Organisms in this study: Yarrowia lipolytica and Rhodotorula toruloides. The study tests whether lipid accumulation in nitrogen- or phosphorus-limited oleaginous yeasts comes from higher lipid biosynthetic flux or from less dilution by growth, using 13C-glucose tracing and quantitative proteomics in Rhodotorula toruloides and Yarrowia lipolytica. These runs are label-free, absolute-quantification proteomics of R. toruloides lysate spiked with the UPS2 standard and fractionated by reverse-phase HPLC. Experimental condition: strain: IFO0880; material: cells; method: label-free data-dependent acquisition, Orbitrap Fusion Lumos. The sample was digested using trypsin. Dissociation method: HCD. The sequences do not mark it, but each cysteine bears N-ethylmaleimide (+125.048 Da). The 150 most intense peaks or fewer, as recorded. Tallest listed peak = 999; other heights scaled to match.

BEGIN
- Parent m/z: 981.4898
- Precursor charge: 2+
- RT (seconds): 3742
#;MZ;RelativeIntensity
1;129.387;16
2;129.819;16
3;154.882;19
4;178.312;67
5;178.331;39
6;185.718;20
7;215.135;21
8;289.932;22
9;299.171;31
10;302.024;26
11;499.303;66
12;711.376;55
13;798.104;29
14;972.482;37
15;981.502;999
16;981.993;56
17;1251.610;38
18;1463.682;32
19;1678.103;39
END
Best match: GIQIMDHDVLEPDQPVR
Estimated probability: 60%
Not ruled out: something else [40%]
Neutral mass: 1960.965 Da
What each peak is: 499.303 y4; 711.376 y6; 1251.610 b11; 972.482 prec-H2O^2; 1463.682 b13; 299.171 b3